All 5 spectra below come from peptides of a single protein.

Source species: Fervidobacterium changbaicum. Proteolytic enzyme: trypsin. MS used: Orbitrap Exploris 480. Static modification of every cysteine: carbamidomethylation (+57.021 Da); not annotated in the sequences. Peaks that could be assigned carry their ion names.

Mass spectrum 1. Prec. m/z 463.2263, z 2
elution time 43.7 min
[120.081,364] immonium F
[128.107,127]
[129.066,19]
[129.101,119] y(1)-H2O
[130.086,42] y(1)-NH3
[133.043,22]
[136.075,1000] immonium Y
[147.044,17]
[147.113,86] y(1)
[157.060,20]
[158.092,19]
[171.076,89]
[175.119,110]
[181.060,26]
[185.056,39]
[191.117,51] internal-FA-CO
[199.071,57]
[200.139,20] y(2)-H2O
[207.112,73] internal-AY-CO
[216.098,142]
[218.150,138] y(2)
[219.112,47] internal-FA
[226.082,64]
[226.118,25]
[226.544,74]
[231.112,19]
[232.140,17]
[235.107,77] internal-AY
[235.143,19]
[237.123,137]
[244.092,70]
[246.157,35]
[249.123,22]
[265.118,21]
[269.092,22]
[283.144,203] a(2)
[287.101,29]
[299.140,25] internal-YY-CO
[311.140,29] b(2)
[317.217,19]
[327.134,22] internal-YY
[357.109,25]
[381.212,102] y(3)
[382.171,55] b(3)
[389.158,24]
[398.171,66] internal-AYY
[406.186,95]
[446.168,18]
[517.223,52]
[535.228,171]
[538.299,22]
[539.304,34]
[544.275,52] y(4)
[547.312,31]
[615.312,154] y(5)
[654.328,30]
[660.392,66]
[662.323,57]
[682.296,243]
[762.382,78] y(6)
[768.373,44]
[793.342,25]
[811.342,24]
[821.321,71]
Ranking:
  YFAYYAK - firm, 99%

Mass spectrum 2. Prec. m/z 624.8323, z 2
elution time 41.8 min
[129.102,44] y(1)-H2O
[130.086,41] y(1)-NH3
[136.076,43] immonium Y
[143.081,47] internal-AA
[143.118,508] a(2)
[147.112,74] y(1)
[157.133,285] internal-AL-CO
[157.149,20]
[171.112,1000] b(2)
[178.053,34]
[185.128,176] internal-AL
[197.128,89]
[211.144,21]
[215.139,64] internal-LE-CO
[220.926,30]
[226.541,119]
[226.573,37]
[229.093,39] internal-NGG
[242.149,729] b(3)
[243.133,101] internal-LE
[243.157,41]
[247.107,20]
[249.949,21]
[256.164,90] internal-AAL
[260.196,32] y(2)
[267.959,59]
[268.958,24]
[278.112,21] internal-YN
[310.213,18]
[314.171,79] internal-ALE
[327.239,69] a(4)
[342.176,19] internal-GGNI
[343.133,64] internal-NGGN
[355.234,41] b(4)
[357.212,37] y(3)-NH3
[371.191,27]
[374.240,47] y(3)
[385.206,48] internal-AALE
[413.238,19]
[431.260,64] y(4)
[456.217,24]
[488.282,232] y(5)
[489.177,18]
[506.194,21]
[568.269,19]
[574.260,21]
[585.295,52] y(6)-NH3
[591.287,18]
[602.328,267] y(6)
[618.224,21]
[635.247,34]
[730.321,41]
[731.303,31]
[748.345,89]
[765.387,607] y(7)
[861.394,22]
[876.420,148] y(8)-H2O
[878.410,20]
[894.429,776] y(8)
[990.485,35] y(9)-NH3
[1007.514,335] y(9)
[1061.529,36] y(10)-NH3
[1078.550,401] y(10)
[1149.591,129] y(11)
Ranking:
  VAALEYNGGNIK - firm, 99%

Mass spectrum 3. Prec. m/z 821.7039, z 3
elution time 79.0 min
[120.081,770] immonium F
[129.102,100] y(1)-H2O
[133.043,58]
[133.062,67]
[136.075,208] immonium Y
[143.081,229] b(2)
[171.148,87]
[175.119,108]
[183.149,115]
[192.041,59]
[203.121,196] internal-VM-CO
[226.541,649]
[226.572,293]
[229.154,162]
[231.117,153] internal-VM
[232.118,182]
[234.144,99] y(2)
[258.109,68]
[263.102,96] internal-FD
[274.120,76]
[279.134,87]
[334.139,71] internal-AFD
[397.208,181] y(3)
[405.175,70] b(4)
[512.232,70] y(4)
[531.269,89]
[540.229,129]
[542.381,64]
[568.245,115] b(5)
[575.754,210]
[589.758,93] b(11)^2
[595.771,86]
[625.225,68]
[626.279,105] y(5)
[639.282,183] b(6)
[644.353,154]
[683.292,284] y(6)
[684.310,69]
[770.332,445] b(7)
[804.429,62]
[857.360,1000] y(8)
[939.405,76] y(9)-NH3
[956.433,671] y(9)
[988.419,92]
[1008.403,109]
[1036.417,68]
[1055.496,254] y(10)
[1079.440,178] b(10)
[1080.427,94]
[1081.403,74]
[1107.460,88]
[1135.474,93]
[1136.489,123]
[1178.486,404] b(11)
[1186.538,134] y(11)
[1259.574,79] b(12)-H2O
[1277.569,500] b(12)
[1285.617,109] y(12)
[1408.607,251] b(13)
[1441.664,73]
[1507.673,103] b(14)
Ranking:
  AAFDYAMDHGVVMVVSSGNDYSK - firm, 99%

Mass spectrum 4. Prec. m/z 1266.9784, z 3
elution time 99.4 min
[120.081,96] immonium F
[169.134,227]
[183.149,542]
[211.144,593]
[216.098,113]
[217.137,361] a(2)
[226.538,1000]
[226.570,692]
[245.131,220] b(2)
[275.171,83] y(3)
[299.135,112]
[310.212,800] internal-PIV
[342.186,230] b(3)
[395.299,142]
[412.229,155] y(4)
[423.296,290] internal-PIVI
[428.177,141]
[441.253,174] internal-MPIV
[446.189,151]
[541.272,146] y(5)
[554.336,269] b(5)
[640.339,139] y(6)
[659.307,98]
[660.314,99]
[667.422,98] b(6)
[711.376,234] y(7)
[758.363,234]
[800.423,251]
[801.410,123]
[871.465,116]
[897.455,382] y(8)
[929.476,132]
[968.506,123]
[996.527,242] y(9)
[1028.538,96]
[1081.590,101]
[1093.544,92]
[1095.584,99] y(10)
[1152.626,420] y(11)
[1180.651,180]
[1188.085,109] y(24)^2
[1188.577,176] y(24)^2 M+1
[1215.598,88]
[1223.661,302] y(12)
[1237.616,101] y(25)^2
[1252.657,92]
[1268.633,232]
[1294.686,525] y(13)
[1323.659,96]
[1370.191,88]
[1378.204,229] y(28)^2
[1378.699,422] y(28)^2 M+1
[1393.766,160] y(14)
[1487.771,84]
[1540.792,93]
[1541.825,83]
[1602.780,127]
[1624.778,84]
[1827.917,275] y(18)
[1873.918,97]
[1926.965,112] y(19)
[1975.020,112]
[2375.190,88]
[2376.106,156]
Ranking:
  IMPIVIFDDPALVGGNGYVGDDFVAAGVVWAVEHGAK - firm, 98%

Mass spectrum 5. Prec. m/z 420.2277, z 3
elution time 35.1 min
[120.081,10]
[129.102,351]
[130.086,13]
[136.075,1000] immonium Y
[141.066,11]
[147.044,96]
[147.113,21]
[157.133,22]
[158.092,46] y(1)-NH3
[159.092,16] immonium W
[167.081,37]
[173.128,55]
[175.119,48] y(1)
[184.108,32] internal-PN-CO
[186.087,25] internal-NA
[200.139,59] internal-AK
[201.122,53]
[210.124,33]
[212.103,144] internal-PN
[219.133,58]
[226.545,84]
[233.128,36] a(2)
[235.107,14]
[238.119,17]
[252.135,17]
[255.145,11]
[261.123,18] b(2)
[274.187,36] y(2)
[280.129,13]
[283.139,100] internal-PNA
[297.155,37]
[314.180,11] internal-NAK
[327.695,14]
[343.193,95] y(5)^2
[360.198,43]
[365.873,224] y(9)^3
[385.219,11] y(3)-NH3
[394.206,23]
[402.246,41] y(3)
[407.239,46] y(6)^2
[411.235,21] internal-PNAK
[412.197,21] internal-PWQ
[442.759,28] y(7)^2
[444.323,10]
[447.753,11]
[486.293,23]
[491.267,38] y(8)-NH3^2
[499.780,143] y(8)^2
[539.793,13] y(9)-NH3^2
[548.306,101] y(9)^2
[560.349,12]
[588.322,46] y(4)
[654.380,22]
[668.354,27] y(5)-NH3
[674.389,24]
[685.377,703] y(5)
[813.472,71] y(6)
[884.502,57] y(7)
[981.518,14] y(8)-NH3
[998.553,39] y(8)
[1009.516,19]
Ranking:
  YPNAKPWQVR - firm, 99%

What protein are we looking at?
Peptidase S8 (CBS1_04240, A0ABX5QRB4).

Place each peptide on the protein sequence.
IMPIVIFDDPALVGGNGYVGDDFVAAGVVWAVEHGAK (249-285), AAFDYAMDHGVVMVVSSGNDYSK (302-324), VAALEYNGGNIK (339-350), YPNAKPWQVR (420-429), YFAYYAK (499-505).

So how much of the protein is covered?
13%, that is 89 of 686 residues.